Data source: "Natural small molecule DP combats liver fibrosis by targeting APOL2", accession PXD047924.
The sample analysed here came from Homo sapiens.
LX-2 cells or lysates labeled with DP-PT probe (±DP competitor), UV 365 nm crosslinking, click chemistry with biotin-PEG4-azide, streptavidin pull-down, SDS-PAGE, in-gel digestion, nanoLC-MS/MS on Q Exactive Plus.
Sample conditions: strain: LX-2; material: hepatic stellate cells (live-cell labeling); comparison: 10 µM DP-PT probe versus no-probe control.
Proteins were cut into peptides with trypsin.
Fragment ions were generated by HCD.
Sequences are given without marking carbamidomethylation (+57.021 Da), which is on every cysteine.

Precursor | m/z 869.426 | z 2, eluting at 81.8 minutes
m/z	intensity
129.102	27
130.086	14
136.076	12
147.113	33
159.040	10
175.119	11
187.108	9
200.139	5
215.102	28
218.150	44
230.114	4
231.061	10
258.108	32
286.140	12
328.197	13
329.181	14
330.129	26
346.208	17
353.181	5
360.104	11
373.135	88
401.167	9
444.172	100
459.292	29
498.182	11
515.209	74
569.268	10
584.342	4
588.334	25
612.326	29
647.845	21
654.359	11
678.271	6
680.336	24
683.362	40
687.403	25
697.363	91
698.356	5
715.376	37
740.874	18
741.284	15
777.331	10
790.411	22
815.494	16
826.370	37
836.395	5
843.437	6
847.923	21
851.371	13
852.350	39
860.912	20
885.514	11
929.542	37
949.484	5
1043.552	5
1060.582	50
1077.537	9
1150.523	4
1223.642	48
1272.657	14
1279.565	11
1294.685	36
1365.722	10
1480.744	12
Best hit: (+43.01)-DVDAAYMNKVELQAK
Confidence in the match: fairly confident
Competing matches: none
Modifications: carbamylation on the N-terminus
Formula: C74H120N20O26S
Explained intensity: 69%
Bond coverage: 14 of 14
Measured neutral mass: 1736.837 Da
Order taken from the database: none
Fragment ions: 444.17 b4; 373.14 b3; 515.21 b5; 1060.58 y9; 1223.64 y10; 218.15 y2; 683.36 y12(2+); 929.54 y8; 1294.69 y11; 147.11 y1; 258.11 b2; 459.29 y4; 612.33 y10(2+); 215.10 internal VD; 129.10 y1-H2O; 687.40 y6; 588.33 y5; 790.41 y14(2+); 647.85 y11(2+); 860.91 precursor-NH3(2+); 740.87 y13(2+); 346.21 y3; 815.49 y7; 130.09 y1-NH3; 329.18 y3-NH3; 328.20 y3-H2O; 1480.74 y13; 136.08 imm(Y); 286.14 internal VDA; 1279.57 b11; 1365.72 y12; 159.04 b1; 187.11 internal VD-CO; 678.27 b6; 1043.55 y9-NH3; 200.14 y2-H2O; 1150.52 b10; 230.11 a2